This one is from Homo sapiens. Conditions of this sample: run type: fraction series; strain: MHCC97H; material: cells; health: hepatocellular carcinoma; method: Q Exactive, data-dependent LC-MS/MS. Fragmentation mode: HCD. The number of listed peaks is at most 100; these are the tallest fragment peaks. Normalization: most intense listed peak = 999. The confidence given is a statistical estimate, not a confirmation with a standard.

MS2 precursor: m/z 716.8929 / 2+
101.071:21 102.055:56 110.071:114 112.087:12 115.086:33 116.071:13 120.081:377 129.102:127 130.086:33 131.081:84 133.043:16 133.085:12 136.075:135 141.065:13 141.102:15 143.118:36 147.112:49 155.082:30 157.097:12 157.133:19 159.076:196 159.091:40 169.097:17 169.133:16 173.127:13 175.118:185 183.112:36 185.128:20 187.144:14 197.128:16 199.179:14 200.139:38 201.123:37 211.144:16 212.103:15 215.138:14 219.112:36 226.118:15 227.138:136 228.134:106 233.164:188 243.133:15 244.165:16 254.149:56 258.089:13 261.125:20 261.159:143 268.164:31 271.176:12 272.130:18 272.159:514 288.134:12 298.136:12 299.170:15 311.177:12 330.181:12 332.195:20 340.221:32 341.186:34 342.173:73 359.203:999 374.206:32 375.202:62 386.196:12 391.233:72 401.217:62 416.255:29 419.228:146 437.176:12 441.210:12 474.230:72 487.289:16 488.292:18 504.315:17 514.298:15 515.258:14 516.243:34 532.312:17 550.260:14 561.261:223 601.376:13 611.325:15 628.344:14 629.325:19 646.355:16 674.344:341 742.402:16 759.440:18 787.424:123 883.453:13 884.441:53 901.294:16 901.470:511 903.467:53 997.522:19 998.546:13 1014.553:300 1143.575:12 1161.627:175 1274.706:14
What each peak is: 175.118 y(1) +R; 359.203 y(3) +PS; 474.230 y(4) +D; 561.261 y(5) +S; 674.344 y(6) +I; 787.424 y(7) +L; 901.470 y(8) +N; 1014.553 y(9) +I; 1161.627 y(10) +F; 1274.706 y(11) +L; 159.076 b(2) +SA; 272.159 b(3) +L; 419.228 b(4) +F; 532.312 b(5) +I; 646.355 b(6) +N; 759.440 b(7) +L; 342.173 y(3)-NH3; 883.453 y(8)-H2O; 884.441 y(8)-NH3; 997.522 y(9)-NH3; 141.065 b(2)-H2O; 254.149 b(3)-H2O; 401.217 b(4)-H2O; 514.298 b(5)-H2O; 628.344 b(6)-H2O; 629.325 b(6)-NH3; 131.081 a(2); 244.165 a(3); 391.233 a(4); 504.315 a(5); 157.133 int AL-CO; 173.127 int IS-CO; 183.112 int IS-H2O; 185.128 int AL; 200.139 int IN-CO; 201.123 int IS; 228.134 int IN; 233.164 int LF-CO; 261.159 int LF; 332.195 int ALF; 375.202 int FIN; 112.087 Imm-R-NH3; 120.081 Imm-F
Top hit: SALFINLISDPSR
Conf.: 99%
PTMs: none
Formula: C64H105N17O20
Calculated mass: 1431.7722 Da
Intensity explained: 77%
Bond coverage: 10 of 12
Taxon: Homo sapiens